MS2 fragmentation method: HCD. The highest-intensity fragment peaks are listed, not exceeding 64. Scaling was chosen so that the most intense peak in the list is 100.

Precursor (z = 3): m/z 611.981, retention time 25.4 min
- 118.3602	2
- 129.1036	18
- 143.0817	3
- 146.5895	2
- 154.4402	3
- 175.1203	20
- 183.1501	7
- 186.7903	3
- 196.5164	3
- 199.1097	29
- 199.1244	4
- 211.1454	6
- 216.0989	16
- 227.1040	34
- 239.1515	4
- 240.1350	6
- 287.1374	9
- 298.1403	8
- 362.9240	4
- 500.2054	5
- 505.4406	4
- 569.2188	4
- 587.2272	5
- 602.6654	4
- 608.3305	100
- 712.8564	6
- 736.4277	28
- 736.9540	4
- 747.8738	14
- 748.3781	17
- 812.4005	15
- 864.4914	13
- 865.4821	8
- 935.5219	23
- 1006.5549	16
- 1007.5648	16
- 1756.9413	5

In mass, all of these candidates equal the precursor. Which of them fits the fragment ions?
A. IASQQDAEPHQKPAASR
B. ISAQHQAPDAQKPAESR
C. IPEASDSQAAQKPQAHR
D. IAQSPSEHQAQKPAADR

(C)

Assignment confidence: confident, 99%
Assignments:
- internal AA, 143.0817
- y1, 175.1203
- a2, 183.1501
- internal PE-CO, 199.1097
- b2, 211.1454
- internal SQ, 216.0989
- internal PE, 227.1040
- internal SQA, 287.1374
- internal PEA, 298.1403
- internal PEASD, 500.2054
- y5, 608.3305
- y6, 736.4277
- y14²⁺, 747.8738
- y14²⁺ 13C, 748.3781
- y15²⁺, 812.4005
- y7, 864.4914
- y8, 935.5219
- y9, 1006.5549
- y9 13C, 1007.5648